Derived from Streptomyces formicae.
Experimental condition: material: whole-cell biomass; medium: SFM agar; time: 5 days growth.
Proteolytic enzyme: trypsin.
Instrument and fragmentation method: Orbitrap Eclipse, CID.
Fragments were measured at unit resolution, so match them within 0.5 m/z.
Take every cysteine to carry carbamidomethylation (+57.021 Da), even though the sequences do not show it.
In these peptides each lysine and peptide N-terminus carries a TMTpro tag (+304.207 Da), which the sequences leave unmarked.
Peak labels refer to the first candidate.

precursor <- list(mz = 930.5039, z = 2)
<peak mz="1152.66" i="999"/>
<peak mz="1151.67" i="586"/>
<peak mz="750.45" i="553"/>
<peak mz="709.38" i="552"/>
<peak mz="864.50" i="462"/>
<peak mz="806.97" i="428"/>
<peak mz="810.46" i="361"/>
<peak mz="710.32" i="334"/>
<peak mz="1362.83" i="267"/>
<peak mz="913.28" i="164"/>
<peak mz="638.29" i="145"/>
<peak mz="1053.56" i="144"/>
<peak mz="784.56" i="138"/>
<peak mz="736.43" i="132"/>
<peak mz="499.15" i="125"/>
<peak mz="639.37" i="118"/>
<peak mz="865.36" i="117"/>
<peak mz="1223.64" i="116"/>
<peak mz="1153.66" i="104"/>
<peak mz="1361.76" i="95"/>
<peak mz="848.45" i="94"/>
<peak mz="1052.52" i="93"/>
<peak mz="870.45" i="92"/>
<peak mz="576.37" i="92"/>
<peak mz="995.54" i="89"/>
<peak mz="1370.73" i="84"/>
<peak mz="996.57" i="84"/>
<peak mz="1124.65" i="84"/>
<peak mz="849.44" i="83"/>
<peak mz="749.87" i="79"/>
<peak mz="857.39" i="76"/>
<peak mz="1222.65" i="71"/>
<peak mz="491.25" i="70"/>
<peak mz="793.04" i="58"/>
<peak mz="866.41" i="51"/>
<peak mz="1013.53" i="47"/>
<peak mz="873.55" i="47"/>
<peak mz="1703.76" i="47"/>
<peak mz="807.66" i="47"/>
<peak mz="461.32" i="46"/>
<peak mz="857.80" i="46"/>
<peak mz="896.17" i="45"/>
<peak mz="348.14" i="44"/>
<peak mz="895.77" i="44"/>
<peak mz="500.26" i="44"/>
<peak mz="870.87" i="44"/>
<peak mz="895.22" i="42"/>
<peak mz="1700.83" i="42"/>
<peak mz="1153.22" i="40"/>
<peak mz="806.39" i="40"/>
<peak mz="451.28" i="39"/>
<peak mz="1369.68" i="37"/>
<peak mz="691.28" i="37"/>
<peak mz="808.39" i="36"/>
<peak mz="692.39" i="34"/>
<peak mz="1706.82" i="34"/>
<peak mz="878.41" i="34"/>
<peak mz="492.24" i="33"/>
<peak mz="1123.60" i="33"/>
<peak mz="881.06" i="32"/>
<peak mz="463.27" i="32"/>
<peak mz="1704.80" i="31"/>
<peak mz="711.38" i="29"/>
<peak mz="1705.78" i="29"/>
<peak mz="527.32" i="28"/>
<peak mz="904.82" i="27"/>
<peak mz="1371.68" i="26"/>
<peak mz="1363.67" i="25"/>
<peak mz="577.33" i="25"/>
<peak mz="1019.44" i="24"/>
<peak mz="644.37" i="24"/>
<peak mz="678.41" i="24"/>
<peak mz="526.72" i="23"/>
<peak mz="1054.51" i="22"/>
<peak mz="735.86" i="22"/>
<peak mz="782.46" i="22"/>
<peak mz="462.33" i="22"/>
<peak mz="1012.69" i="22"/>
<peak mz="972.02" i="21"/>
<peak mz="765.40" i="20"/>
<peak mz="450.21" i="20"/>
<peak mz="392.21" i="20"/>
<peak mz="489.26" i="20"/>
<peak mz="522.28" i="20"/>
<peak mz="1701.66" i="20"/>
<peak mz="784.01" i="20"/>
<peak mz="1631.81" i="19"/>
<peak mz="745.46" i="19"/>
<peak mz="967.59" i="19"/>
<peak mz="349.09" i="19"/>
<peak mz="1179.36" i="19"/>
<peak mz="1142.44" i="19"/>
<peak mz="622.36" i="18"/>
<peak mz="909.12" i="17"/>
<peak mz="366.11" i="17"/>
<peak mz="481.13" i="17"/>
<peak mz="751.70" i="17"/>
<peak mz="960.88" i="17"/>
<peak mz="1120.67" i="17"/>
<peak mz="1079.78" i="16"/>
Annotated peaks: y4 = 499.15, y6 = 709.38, y7 = 808.39, y8 = 865.36, y11 = 1222.65, y12 = 1369.68, b1 = 491.25, b2 = 638.29, b4 = 848.45, b5 = 995.54, b6 = 1052.52, b7 = 1151.67, b9 = 1361.76, y4-H2O = 481.13, y6-H2O = 691.28, a1 = 463.27, a7 = 1123.60, y4 13C = 500.26, y6 13C = 710.32, y8 13C = 866.41
Ranked matches:
1. WFPLFGVPLHLDD | 99%
Modified residues: only the fixed ones; Bond coverage: 7 of 12; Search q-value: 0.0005; From protein: RNA polymerase sigma-70 factor (KY5_5026c, A0A291QEY7); Measured neutral mass: 1858.993 Da